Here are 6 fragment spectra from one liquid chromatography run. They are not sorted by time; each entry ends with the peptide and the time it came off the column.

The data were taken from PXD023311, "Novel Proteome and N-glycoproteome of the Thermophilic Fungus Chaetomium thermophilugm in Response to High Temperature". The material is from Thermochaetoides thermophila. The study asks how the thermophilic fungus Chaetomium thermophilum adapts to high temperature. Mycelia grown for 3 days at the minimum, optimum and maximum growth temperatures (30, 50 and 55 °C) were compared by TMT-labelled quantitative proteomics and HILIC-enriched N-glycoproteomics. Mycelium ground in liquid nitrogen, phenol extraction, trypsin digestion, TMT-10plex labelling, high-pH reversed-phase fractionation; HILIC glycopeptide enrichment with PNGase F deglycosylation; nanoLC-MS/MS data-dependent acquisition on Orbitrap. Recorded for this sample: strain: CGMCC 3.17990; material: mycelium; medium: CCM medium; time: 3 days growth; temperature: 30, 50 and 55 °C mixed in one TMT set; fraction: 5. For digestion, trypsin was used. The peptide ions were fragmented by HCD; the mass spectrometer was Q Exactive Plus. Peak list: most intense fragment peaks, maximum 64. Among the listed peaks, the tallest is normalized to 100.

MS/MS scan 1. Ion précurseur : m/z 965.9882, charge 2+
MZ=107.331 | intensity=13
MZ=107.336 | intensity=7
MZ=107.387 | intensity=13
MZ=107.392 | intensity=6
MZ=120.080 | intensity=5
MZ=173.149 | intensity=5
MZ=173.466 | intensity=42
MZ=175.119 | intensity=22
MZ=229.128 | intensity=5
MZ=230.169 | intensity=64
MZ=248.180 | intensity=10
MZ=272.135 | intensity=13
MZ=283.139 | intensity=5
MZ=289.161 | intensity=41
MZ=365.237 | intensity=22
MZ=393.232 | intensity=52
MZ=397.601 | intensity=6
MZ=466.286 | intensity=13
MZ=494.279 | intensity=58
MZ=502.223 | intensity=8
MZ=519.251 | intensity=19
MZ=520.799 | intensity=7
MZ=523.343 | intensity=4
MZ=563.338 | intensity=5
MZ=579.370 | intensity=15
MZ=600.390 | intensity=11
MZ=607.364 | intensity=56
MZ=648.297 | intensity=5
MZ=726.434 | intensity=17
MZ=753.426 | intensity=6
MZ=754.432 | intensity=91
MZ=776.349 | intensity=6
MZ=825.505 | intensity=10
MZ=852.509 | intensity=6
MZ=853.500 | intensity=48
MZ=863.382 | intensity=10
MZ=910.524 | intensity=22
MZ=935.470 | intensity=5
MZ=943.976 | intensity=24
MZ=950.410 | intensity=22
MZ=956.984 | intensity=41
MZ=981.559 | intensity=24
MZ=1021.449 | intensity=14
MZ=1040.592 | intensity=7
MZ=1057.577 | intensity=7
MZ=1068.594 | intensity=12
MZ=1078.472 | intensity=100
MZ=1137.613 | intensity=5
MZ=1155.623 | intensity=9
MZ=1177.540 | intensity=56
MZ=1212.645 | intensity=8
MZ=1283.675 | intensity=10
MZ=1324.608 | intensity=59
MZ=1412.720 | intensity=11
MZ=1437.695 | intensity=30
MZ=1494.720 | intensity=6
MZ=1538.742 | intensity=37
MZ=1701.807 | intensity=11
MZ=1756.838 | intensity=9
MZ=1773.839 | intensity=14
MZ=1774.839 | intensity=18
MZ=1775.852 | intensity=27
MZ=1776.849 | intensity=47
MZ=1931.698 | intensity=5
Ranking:
#1 (tmt)-YTLFVGASSGAETENR (99%)
Matched peaks:
120.080: immonium F
175.119: y1
230.169: cleaved tag
272.135: y2-NH3
289.161: y2
365.237: a1
393.232: b1
466.286: a2
494.279: b2
502.223: y4-NH3
519.251: y4
579.370: a3
607.364: b3
648.297: y5
726.434: a4
754.432: b4
776.349: y7
825.505: a5
853.500: b5
863.382: y8
910.524: b6
950.410: y9
956.984: parent-H2O++
981.559: b7
1021.449: y10
1040.592: a8
1068.594: b8
1078.472: y11
1137.613: b9-H2O
1155.623: b9
1177.540: y12
1212.645: b10
1283.675: b11
1324.608: y13
1412.720: b12
1437.695: y14
1538.742: y15
tR = 24.2 min

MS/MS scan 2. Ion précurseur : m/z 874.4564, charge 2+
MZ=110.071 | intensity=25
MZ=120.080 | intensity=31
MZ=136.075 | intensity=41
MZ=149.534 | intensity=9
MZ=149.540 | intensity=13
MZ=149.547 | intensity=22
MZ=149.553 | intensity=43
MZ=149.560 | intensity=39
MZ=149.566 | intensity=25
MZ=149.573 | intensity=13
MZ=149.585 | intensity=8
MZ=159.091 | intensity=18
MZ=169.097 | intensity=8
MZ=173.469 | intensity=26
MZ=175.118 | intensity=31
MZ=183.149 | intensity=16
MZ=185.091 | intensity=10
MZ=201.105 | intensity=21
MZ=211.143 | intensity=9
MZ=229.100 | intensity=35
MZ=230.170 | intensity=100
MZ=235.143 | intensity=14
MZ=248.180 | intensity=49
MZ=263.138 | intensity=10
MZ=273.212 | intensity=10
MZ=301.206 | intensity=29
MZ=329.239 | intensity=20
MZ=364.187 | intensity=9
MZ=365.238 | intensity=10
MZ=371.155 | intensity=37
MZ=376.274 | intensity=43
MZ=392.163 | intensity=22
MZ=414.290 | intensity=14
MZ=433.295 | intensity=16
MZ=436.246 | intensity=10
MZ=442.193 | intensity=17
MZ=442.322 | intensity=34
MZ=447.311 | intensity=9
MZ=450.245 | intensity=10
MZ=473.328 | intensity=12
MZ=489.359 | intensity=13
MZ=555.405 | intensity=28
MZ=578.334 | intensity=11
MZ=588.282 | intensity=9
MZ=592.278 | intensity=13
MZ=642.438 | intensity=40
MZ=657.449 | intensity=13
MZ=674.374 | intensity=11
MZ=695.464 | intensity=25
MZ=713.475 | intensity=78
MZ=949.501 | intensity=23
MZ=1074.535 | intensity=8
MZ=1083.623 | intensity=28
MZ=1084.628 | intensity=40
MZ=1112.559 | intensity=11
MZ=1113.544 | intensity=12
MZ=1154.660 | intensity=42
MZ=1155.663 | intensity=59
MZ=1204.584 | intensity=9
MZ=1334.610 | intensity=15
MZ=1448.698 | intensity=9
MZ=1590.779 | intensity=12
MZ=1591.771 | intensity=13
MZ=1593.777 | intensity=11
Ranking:
#1 (tmt)-AIMEFQYFSINR (99%)
Matched peaks:
120.080: immonium F
136.075: immonium Y
175.118: y1
230.170: cleaved tag
273.212: a1
301.206: b1
414.290: b2
674.374: b4
949.501: b6
1074.535: y8
1112.559: b7
1334.610: y10
tR = 32.5 min

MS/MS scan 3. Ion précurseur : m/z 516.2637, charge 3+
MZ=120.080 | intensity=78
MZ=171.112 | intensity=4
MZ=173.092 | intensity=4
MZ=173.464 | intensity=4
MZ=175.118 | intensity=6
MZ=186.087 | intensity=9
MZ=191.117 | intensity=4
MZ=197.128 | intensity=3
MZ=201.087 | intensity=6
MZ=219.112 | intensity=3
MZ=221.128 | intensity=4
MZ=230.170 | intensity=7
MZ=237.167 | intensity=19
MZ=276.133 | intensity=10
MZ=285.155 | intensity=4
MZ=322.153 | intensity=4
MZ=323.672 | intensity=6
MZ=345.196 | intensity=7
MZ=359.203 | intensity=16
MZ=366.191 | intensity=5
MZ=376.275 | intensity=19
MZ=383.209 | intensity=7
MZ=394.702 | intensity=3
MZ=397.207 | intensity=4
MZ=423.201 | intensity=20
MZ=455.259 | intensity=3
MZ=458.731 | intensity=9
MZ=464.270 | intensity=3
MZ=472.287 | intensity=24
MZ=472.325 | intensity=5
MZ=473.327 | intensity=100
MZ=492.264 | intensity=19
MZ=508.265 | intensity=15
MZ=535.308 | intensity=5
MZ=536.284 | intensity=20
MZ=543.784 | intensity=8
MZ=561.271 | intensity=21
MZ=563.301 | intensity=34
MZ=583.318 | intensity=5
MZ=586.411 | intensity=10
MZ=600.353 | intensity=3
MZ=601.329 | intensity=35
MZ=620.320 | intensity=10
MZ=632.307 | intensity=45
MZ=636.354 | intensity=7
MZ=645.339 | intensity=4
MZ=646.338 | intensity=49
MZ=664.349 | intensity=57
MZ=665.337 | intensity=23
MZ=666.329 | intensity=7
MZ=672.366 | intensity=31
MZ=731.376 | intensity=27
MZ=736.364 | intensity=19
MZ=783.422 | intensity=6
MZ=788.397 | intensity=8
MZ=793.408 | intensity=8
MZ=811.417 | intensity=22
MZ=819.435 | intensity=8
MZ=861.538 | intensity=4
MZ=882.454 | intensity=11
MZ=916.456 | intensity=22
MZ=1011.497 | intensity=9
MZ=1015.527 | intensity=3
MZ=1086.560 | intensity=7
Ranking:
#1 (tmt)-DFATFAEITM(ox)R (99%)
Matched peaks:
120.080: immonium F
173.092: int AT
175.118: y1
191.117: int FA-CO
201.087: int AE
219.112: int FA
230.170: cleaved tag
322.153: y2
345.196: b1
359.203: y3-CH4SO
423.201: y3
464.270: a2
472.287: y4-CH4SO
492.264: b2
535.308: a3
536.284: y4
563.301: b3
601.329: y5-CH4SO
636.354: a4
646.338: b4-H2O
664.349: b4
672.366: y6-CH4SO
736.364: y6
783.422: a5
793.408: b5-H2O
811.417: b5
819.435: y7-CH4SO
882.454: b6
1011.497: b7
tR = 28.4 min

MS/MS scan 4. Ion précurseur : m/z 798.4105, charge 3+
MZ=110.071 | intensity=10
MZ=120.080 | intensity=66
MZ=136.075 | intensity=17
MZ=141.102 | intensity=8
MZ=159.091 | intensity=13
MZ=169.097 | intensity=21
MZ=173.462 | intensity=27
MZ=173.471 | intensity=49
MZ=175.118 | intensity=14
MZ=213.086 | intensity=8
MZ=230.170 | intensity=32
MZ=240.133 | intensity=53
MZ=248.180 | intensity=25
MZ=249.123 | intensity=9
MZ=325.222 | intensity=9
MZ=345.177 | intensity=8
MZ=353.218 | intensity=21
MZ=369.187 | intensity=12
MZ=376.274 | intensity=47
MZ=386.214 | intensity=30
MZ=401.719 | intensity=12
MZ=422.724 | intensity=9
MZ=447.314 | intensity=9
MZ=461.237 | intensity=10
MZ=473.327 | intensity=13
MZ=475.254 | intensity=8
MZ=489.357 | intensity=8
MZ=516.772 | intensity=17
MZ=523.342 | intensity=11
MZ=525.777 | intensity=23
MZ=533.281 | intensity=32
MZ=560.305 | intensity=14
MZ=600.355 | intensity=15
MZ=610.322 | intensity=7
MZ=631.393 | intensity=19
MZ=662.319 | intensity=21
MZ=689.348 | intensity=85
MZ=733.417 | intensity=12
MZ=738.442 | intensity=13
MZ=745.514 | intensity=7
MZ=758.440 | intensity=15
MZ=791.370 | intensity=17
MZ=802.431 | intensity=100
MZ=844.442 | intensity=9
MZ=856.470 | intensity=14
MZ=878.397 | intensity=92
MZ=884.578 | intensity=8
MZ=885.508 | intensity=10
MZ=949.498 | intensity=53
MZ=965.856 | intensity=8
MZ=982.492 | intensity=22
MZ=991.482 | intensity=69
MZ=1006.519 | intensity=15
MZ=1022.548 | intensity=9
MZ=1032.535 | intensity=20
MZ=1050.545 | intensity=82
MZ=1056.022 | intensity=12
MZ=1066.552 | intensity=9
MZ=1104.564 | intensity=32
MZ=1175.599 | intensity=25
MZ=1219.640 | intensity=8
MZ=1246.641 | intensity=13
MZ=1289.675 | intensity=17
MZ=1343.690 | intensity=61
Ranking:
#1 (tmt)-AC(cam)VEIFTPAAILSEEFPNR (90%)
Matched peaks:
120.080: immonium F
141.102: int PA-CO
169.097: int PA
175.118: y1
230.170: cleaved tag
240.133: int PAA
249.123: int FT
353.218: int PAAI
369.187: y3-NH3
386.214: y3
461.237: b2
533.281: y4
560.305: b3
662.319: y5
689.348: b4
791.370: y6
802.431: b5
844.442: y15-NH3++
878.397: y7
949.498: b6
991.482: y8
1022.548: a7
1032.535: b7-H2O
1050.545: b7
1104.564: y9
1175.599: y10
1246.641: y11
1289.675: b10
1343.690: y12
tR = 34.8 min

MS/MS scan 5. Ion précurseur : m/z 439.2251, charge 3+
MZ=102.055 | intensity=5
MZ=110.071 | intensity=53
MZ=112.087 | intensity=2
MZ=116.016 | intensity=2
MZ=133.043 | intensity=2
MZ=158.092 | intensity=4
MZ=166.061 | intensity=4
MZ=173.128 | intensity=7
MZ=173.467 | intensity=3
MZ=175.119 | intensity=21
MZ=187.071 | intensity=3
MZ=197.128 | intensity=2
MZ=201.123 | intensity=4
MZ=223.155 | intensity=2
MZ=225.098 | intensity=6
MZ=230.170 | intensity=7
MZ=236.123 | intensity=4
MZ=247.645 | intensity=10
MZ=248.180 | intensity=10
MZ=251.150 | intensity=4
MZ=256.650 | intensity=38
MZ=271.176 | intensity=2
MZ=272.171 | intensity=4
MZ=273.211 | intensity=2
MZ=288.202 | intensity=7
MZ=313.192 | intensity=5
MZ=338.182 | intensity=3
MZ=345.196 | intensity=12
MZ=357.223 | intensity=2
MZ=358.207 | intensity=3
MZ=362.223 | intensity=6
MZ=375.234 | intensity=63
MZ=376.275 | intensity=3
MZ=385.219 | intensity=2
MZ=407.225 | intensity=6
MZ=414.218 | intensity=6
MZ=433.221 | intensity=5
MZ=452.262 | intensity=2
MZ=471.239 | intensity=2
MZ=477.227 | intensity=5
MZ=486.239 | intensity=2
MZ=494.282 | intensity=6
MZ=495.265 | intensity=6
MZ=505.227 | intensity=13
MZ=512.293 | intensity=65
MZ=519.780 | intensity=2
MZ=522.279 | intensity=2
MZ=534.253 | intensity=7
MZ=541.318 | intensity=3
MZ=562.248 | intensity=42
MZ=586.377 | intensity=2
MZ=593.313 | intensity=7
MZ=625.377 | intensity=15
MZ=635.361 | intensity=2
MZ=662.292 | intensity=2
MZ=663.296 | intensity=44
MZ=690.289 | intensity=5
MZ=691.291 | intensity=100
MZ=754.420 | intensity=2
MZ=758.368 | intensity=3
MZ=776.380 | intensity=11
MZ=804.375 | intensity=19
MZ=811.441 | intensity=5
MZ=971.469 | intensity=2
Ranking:
#1 (tmt)-DC(cam)GEIHSIR (99%)
Matched peaks:
102.055: immonium E
110.071: immonium H
112.087: immonium R-NH3
133.043: immonium C(cam)
158.092: y1-NH3
173.128: int SI-CO
175.119: y1
187.071: int GE
201.123: int SI
223.155: int IH-CO
225.098: int HS
230.170: cleaved tag
247.645: y4-H2O++
251.150: int IH
256.650: y4++
271.176: y2-NH3
288.202: y2
313.192: y5++
338.182: int IHS
345.196: b1
357.223: y3-H2O
358.207: y3-NH3
375.234: y3
433.221: parent-H2O+++
477.227: a2
486.239: y8++
494.282: y4-H2O
495.265: y4-NH3
505.227: b2
512.293: y4
534.253: a3
562.248: b3
625.377: y5
663.296: a4
691.291: b4
754.420: y6
776.380: a5
804.375: b5
811.441: y7
971.469: y8
tR = 9.8 min

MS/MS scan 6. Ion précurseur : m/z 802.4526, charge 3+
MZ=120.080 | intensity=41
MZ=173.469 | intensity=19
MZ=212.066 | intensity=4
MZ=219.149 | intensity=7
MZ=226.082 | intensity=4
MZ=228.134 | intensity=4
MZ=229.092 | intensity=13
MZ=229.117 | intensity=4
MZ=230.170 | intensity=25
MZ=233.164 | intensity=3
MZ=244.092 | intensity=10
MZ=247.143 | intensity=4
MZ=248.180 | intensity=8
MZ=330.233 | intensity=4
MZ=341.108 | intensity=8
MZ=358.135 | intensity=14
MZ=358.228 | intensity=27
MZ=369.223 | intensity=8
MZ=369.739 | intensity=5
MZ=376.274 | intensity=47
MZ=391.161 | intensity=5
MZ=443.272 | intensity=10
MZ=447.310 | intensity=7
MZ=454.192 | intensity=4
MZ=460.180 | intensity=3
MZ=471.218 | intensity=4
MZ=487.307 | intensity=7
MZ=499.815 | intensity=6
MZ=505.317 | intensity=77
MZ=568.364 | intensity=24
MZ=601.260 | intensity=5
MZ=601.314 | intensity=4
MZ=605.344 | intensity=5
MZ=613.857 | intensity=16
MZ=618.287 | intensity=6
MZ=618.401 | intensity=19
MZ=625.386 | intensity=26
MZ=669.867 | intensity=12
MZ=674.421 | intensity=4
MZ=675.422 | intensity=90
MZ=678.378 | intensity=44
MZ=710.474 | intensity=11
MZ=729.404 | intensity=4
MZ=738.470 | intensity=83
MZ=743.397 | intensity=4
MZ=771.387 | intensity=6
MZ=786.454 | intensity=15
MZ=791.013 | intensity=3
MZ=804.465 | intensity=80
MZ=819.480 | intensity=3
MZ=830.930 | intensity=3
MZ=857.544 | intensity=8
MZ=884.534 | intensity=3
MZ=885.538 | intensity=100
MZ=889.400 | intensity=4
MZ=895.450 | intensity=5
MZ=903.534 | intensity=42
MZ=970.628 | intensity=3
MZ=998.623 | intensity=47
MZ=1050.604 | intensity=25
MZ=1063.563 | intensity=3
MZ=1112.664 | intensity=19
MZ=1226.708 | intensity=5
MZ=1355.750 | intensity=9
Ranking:
#1 (tmt)-QPIGLFINNEFVEGIEK(tmt) (99%)
Matched peaks:
120.080: immonium F
219.149: int FV-CO
226.082: int NE-H2O
228.134: int IN
229.092: int NN
229.117: int VE
230.170: cleaved tag
244.092: int NE
247.143: int FV
330.233: a1
358.135: int NNE
358.228: b1
376.274: y1
391.161: int NEF
471.218: int INNE
487.307: y2-H2O
505.317: y2
568.364: b3
618.401: y3
625.386: b4
675.422: y4
710.474: a5
738.470: b5
786.454: y5-H2O
804.465: y5
857.544: a6
885.538: b6
903.534: y6
970.628: a7
998.623: b7
1050.604: y7
1112.664: b8
1226.708: b9
1355.750: b10
tR = 33.9 min